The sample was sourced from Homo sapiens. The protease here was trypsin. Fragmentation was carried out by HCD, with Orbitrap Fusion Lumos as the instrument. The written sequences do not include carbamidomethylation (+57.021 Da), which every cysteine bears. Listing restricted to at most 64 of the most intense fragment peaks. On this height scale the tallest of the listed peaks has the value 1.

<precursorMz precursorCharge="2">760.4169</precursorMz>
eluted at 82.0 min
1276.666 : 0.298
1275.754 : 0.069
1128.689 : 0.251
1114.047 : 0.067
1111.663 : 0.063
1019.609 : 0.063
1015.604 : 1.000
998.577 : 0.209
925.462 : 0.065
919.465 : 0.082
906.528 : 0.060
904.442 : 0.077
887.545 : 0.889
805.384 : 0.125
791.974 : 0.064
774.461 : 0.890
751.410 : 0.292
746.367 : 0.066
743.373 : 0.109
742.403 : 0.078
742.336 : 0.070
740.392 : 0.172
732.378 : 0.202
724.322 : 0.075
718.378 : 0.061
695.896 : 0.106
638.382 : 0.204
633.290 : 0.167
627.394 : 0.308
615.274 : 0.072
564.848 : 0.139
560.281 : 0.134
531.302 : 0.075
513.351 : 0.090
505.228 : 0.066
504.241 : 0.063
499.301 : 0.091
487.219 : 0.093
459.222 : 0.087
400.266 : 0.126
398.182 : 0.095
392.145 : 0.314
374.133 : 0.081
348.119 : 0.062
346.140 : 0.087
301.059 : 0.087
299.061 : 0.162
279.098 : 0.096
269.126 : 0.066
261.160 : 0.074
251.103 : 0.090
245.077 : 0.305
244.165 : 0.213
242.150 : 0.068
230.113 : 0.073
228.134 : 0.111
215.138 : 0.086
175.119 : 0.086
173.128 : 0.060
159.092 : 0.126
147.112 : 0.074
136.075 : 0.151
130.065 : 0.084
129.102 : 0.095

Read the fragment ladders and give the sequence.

The precursor at m/z 760.4169, charge 2+, has a neutral mass of 1518.819 Da.

For the y series, read from the C-terminus and start from water plus a proton (19.018):
y1 147.112: +128.094 = K
y2 244.165: +97.053 = P
y3 400.266: +156.101 = R
y4 513.351: +113.085 = L/I
y5 627.394: +114.043 = N
y6 774.461: +147.067 = F
y7 887.545: +113.084 = L/I
y8 1015.604: +128.059 = Q
y9 1128.689: +113.085 = L/I
y10 1275.754: +147.065 = F
Intact peptide (MH+) less the final y ion: 244.07 = a gap that may be D + E, or M(+15.99) + P (this step gives no order)

b ions in order from the N-terminus, measured from a proton (1.007):
b2 245.077: +244.070 = a gap that may be D + E, or M(+15.99) + P (this step gives no order)
b3 392.145: +147.068 = F
b4 505.228: +113.083 = L/I
b5 633.290: +128.062 = Q
b6 746.367: +113.077 = L/I
b(n) 1276.666: +530.299 = an open gap
Spacing between the final b ion and MH+ minus water: 225.15 = a gap that may be K + P (this step gives no order)

Combined: <gap 244.070>FLQLFNLRPK. These steps give only the mass of each gap. Each L may be isoleucine.

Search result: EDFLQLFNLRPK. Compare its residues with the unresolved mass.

244.070: ED, 244.070 by calculation
Total: 1518.819 Da calculated, 1518.819 Da from the precursor.

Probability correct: 0.99
Fragment assignments: 1015.604 y8, 774.461 y6, 887.545 y7, 392.145 b3, 627.394 y5, 245.077 b2, 1276.666 b10, 751.410 precursor-H2O^2, 1128.689 y9, 244.165 y2, 998.577 y8-NH3, 638.382 y10^2, 633.290 b5, 564.848 y9^2, 400.266 y3, 228.134 NL internal, 695.896 y11^2, 129.102 y1-H2O, 487.219 b4-H2O, 513.351 y4, 374.133 b3-H2O, 531.302 FNLR internal, 147.112 y1, 261.160 FL internal, 615.274 b5-H2O, 1275.754 y10, 242.150 LQ internal, 505.228 b4, 746.367 b6, 504.241 DFLQ internal, 1111.663 y9-NH3, 718.378 a6